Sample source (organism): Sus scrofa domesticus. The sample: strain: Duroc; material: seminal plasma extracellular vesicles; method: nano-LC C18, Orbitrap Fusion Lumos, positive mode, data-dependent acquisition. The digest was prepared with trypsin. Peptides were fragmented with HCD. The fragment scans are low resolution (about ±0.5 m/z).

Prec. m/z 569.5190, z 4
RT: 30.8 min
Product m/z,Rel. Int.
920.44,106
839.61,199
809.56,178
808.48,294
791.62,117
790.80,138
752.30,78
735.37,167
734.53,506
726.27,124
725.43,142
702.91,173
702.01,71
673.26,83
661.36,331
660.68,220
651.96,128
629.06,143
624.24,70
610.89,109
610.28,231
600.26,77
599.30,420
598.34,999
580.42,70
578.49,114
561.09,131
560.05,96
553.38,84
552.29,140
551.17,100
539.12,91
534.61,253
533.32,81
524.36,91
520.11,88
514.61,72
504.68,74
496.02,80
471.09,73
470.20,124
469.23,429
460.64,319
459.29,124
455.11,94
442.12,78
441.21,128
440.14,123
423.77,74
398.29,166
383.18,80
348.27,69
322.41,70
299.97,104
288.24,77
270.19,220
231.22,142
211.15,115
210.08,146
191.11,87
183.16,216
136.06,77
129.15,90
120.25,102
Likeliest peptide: RGIAAEPLFTGYC[Carbamidomethyl]NHEHRM[Oxidation], high
Modified residues: carbamidomethylation on C13 and oxidation on M19 | Molecular formula: C97H147N31O29S2 | Calculated mass: 2274.0422 Da | Error: +2.0 ppm | Intensity explained: 49% | Backbone bonds with an ion: 9 of 18 | Species: Sus scrofa
Peak identities: {"120.25": "imm F", "129.15": "a1", "136.06": "imm Y", "299.97": "b6(2+)", "348.27": "b7(2+)", "398.29": "b4", "441.21": "y3-H2O or y10(3+)", "459.29": "y3", "469.23": "b5", "470.20": "b5 isotope", "580.42": "b6-H2O", "598.34": "b6", "599.30": "b6 isotope", "610.28": "y9(2+)", "651.96": "y10-H2O(2+) or b17(3+)", "660.68": "y10(2+)", "725.43": "y5", "734.53": "y11(2+)", "790.80": "y12(2+)", "808.48": "b8", "809.56": "b8 isotope", "839.61": "y13(2+)"}